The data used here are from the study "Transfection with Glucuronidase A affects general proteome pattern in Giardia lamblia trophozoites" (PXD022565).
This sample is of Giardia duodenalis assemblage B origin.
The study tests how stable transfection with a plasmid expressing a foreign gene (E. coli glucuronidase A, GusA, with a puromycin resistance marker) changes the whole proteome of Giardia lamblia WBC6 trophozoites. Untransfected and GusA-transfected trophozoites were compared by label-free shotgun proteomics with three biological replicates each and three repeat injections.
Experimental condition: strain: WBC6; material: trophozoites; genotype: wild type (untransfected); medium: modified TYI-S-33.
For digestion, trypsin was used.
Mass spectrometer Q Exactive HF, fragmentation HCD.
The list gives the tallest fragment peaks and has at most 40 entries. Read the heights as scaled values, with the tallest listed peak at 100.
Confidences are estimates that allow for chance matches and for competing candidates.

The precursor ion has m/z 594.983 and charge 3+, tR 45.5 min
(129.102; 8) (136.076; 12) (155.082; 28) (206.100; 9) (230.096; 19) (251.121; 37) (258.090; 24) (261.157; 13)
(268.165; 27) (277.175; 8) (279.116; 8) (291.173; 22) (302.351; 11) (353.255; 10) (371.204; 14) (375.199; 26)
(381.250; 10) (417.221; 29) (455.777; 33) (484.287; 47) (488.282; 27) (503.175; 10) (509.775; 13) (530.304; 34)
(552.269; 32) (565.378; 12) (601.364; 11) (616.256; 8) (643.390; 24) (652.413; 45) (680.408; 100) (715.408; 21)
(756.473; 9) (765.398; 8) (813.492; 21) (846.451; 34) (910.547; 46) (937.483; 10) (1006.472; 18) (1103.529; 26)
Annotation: 680.408 = b6; 484.287 = b4; 652.413 = a6; 846.451 = y8; 552.269 = y10^2+; 488.282 = y5; 1103.529 = y10; 375.199 = y4; 258.090 = internal-PC[Carbamidomethyl]; 291.173 = b5^2+; 715.408 = y7; 230.096 = internal-PC[Carbamidomethyl]-CO; 1006.472 = y9; 371.204 = b3; 261.157 = y3; 601.364 = y6; 503.175 = internal-PC[Carbamidomethyl]MN; 937.483 = b8; 616.256 = internal-PC[Carbamidomethyl]MNI; 129.102 = y1-H2O
First choice: DVRLPVPC[Carbamidomethyl]MNIINGGK
P(correct): 99%
Modifications: carbamidomethylation on C8; Molecular formula: C76H131N23O22S2; Bond coverage: 11 of 15; Organism: Giardia duodenalis
Likely co-fragmented peptide: MFPGLILGNAR, 2+, precursor 594.83. Ions: 279.116 = b2; 417.221 = y4; 530.304 = y5; 643.390 = y6; 756.473 = y7; 813.492 = y8; 910.547 = y9